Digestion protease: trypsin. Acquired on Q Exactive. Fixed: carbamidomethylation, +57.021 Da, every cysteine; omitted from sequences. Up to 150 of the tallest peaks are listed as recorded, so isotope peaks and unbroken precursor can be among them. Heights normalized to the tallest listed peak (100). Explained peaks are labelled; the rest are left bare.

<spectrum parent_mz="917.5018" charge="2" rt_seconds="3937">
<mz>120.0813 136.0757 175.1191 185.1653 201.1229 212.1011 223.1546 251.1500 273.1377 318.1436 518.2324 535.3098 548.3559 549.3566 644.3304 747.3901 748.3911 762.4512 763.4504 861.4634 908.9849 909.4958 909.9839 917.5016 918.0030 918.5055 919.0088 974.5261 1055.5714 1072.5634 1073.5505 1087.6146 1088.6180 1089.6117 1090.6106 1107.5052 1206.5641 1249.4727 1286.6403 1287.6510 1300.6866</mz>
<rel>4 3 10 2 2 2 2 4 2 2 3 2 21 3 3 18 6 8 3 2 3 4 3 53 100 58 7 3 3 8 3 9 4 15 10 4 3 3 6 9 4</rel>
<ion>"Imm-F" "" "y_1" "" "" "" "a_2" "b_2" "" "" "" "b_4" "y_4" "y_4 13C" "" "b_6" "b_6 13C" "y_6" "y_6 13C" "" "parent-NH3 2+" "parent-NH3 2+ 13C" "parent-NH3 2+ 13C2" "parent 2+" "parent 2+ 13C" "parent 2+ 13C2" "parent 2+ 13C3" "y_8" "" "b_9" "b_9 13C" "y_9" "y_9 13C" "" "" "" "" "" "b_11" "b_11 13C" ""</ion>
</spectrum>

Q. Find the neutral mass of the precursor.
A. 1832.989 Da, found by subtracting 1.00728 from the m/z and multiplying the difference by 2.

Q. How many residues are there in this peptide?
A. It contains 15 residues.

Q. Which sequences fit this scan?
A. {"HLQRPDIPDVDLFLR": "99%"}

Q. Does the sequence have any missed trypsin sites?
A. No.